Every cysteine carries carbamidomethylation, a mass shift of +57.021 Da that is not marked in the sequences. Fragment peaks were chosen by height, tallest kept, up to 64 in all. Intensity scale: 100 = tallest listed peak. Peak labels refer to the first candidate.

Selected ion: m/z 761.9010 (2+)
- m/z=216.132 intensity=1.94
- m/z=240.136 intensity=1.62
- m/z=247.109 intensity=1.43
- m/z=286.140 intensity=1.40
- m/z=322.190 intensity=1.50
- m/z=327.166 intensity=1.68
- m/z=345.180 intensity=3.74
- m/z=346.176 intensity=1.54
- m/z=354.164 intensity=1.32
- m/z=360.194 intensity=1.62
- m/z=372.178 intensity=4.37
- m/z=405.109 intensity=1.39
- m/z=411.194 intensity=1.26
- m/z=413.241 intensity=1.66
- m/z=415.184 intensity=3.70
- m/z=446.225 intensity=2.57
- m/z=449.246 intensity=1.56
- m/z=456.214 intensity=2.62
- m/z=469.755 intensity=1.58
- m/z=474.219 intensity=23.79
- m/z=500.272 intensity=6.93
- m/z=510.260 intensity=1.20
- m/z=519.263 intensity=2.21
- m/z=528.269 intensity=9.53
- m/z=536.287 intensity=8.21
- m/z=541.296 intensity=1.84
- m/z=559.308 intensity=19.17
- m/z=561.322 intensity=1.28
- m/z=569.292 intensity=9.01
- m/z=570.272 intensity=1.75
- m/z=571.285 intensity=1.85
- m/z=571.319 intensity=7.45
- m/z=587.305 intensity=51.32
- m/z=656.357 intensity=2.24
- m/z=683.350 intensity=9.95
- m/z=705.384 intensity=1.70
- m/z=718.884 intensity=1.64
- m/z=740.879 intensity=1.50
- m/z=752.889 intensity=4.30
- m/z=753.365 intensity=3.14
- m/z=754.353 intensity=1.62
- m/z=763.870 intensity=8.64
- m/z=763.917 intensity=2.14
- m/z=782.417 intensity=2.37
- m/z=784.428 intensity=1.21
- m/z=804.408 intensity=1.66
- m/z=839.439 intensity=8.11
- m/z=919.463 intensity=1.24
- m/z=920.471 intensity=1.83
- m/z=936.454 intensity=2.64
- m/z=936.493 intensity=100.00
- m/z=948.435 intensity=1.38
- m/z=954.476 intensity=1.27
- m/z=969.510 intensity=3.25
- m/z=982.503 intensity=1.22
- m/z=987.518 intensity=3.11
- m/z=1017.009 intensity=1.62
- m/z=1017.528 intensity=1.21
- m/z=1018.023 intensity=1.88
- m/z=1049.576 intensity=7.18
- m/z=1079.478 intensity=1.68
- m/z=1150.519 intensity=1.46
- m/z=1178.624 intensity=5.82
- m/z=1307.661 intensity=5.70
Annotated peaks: 536.29 -> y4 | 683.35 -> y5 | 782.42 -> y6 | 839.44 -> y7 | 936.49 -> y8 | 1049.58 -> y9 | 1178.62 -> y10 | 1307.66 -> y11 | 216.13 -> b2 | 345.18 -> b3 | 474.22 -> b4 | 587.31 -> b5 | 987.52 -> b9 | 519.26 -> y4-NH3 | 919.46 -> y8-NH3 | 327.17 -> b3-H2O | 456.21 -> b4-H2O | 569.29 -> b5-H2O | 570.27 -> b5-NH3 | 969.51 -> b9-H2O | 446.23 -> a4 | 559.31 -> a5 | 752.89 -> p-H2O++ | 354.16 -> internal-EEI-H2O | 372.18 -> internal-EEI | 500.27 -> internal-KEEI
What it could be:
#1 SKEEIPGVFPYTR, probability 99%
Precursor error: +3.1 ppm
Explained intensity: 77%
Precursor neutral mass: 1521.787 Da
Stretches of unproven order: S1-K2, P10-R13

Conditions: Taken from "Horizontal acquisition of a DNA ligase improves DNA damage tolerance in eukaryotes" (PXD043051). Organism: Adineta vaga. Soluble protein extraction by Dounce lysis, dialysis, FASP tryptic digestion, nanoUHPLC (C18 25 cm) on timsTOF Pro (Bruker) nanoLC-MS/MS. Sample details: material: whole animal soluble protein extract. Enzyme: trypsin. The data come from timsTOF Pro.